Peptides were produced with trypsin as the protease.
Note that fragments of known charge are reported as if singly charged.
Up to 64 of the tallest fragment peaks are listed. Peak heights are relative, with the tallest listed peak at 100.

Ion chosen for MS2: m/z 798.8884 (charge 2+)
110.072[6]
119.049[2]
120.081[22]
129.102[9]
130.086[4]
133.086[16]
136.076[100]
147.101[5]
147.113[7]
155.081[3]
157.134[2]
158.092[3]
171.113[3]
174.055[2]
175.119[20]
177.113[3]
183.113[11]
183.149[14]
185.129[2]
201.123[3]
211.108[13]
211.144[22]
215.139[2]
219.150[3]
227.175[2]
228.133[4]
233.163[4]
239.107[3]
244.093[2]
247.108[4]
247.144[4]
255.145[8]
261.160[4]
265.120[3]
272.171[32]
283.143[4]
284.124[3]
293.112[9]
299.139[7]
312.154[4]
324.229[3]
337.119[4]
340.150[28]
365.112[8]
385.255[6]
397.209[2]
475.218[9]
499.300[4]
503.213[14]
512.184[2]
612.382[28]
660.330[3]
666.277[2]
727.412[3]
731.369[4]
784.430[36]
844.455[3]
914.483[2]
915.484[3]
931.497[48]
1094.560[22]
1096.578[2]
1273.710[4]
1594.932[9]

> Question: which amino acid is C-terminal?
Arginine, written R.

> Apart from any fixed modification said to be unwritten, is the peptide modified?
Yes, the peptide bears cyclisation to pyroglutamate on the N-terminus.

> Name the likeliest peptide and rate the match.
{"[-17.0265]-QVEYYFGDLNLPR": 0.99}

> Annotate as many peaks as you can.
136.076 = Y immonium, 931.497 = y8, 784.430 = y7, 272.171 = y2, 340.150 = b3, 612.382 = y5, 211.144 = internal-LP, 120.081 = F immonium, 1094.560 = y9, 175.119 = y1, 183.149 = internal-LP-28, 503.213 = b4, 211.108 = b2, 183.113 = a2, 475.218 = a4, 293.112 = internal-EY, 255.145 = y2-17, 385.255 = y3, 499.300 = y4, 312.154 = a3, 228.133 = internal-LN, 158.092 = y1-17, 265.120 = internal-EY-28, 727.412 = y6, 666.277 = b5